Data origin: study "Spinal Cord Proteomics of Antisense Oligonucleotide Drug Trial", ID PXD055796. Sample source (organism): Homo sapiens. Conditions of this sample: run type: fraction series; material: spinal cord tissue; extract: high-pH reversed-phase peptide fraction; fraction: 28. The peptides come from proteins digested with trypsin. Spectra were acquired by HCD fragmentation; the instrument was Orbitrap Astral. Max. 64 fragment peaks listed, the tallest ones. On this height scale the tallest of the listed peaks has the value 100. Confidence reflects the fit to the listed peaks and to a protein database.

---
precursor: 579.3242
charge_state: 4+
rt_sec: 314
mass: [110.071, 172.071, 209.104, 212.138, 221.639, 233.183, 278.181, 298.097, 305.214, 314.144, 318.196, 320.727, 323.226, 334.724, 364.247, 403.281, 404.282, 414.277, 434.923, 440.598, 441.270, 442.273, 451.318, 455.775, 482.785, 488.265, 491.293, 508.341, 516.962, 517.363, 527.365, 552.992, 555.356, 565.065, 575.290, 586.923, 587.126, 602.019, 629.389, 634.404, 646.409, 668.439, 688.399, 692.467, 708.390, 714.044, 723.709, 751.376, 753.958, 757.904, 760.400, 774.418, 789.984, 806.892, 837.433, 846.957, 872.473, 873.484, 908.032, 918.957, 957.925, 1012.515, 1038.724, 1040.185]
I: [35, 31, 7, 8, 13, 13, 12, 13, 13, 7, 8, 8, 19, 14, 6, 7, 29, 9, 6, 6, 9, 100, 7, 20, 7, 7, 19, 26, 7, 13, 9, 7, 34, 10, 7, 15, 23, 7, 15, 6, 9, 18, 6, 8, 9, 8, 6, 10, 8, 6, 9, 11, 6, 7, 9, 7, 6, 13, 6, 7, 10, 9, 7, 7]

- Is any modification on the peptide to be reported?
  Yes. On the peptide: a TMTpro tag on the N-terminus, carbamidomethylation on C10, carbamidomethylation on C11 and a TMTpro tag on K15.

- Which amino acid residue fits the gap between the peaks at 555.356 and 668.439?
  Taking the difference yields 113.083, in agreement with leucine or isoleucine (L/I), residue mass 113.084.

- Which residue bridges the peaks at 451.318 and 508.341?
  Gap of 57.023 observed, consistent with residue mass 57.021 for glycine (G).

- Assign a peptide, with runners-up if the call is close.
  (tmtpro)-HIIQNALAHC(cam)C(cam)LAGK(tmtpro)
Assignment confidence: 99%

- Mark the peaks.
  imm(H) = 110.071, internal AH = 209.104, b1++ = 221.639, b2++ = 278.181, internal HC(cam) = 298.097, whole tag = 305.214, internal QNA = 314.144, b3++ = 334.724, a1 = 414.277, b9+++ = 434.923, b1 = 442.273, y1 = 451.318, b5++ = 455.775, b6-NH3++ = 482.785, b10+++ = 488.265, b6++ = 491.293, y2 = 508.341, a2 = 527.365, b2 = 555.356, y7++ = 575.290, b3 = 668.439, y4 = 692.467, y11-NH3++ = 751.376, y6 = 1012.515

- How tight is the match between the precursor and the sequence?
  theoretical_mz=579.3247; error=-0.8 ppm.

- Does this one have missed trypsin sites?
  Missed cleavages: none.

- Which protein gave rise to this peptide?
  Calmodulin-regulated spectrin-associated protein 2 (CAMSAP2, Q08AD1), residues 1363 to 1377.